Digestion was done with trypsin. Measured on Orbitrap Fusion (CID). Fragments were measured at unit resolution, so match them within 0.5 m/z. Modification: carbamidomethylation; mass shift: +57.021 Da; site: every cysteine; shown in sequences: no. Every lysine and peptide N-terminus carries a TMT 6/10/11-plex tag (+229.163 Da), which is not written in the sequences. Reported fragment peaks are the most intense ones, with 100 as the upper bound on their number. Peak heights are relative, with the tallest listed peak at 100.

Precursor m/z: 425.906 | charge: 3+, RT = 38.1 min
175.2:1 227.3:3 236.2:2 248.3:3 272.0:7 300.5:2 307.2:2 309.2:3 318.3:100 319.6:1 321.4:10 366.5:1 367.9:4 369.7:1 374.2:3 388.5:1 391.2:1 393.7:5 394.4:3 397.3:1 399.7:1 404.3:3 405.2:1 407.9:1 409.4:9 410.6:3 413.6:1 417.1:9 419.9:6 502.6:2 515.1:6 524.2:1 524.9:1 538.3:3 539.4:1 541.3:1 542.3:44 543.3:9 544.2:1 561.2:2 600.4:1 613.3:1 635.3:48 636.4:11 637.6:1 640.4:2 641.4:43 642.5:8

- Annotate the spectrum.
  318.3 = y5^2; 635.3 = y5; 542.3 = b4; 641.4 = b5; 636.4 = y5 13C; 321.4 = b5^2; 409.4 = y3; 543.3 = b4 13C; 642.5 = b5 13C; 367.9 = y6^2; 538.3 = y4; 309.2 = y5-18^2; 374.2 = b2; 539.4 = y4 13C

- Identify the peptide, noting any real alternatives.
  SGPAVPEHPR
Estimated probability: 99%
Other possibilities: none